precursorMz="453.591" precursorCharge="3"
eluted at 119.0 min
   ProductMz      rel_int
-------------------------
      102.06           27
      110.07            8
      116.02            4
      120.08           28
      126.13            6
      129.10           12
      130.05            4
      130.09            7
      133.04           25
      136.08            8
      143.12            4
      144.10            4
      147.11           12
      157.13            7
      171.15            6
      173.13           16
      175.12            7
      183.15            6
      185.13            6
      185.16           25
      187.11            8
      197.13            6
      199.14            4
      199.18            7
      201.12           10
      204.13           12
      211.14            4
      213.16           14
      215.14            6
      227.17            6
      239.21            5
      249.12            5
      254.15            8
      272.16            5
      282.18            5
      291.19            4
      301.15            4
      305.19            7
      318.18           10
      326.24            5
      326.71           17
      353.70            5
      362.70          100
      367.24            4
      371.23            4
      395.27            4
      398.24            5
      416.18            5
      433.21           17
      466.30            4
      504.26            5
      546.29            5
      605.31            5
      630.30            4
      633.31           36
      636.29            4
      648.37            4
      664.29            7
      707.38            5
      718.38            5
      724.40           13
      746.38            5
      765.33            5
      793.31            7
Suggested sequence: VILASLESLDNGK - secure, 99%
Bonds covered: 7 of 12
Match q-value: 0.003
Neutral mass: 1357.751 Da
Interpreted peaks: 147.11 (y1) | 204.13 (y2) | 318.18 (y3) | 433.21 (y4) | 546.29 (y5) | 213.16 (b2) | 326.24 (b3) | 129.10 (y1-H2O) | 130.09 (y1-NH3) | 187.11 (y2-NH3) | 301.15 (y3-NH3) | 416.18 (y4-NH3) | 466.30 (b5-H2O) | 185.16 (a2) | 254.15 (int LAS-H2O) | 272.16 (int LAS) | 102.06 (imm(E))

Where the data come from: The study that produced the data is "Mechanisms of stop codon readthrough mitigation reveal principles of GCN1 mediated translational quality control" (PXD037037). The study covers Caenorhabditis elegans and Homo sapiens. Cleavage enzyme: trypsin. Mass spectrometer: Q Exactive HF. Fragmentation method: HCD.